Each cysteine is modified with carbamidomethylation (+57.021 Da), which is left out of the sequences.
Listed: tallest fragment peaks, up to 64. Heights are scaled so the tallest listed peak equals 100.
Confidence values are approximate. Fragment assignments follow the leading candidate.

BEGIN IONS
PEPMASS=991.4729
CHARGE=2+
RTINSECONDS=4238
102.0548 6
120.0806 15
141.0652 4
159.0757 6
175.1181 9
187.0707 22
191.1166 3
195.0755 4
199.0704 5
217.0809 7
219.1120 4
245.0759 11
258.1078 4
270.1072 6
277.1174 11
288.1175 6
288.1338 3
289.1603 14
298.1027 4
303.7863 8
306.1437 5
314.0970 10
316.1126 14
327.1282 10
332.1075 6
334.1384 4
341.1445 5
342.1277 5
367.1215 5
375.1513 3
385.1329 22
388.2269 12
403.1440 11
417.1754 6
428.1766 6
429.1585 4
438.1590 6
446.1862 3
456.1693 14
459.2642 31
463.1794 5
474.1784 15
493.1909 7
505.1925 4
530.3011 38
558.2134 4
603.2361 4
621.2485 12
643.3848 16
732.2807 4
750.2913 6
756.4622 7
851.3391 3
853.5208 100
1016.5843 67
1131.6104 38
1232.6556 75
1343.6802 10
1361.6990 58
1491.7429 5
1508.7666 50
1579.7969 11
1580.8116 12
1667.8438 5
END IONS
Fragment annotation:
102.0548 imm E
120.0806 imm F
159.0757 a2
175.1181 y1
187.0707 b2
191.1166 int. AF-28
199.0704 int. ES-18
217.0809 int. ES
219.1120 int. AF
245.0759 int. DE
277.1174 int. FE
288.1175 a3
288.1338 int. SAF-18
289.1603 y2
298.1027 b3-18
306.1437 int. SAF
314.0970 int. DES-18
316.1126 b3
332.1075 int. DES
375.1513 a4
385.1329 b4-18
388.2269 y3
403.1440 b4
446.1862 a5
456.1693 b5-18
459.2642 y4
474.1784 b5
493.1909 int. FETD
530.3011 y5
603.2361 b6-18
621.2485 b6
643.3848 y6
732.2807 b7-18
750.2913 b7
756.4622 y7
851.3391 b8
853.5208 y8
1016.5843 y9
1131.6104 y10
1232.6556 y11
1343.6802 y12-18
1361.6990 y12
1491.7429 y13-17
1508.7666 y13
1579.7969 y14
1580.8116 y14 13C
Shortlist: {"ADESAFETDYPLLAAVNR": "firm"}
Formula: C87H132N22O31 | Theoretical neutral mass: 1980.9429 Da | Mass error: -5.9 ppm | From protein: Aminopeptidase W07G4.4 (LOC116302420, A0A6P8IMG4)

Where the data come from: Sample origin: Actinia fragacea. The sample: extract: SDT buffer protein extract, trypsin digest. The peptides come from proteins digested with trypsin. The measurements used Q Exactive HF as the mass spectrometer and HCD for fragmentation.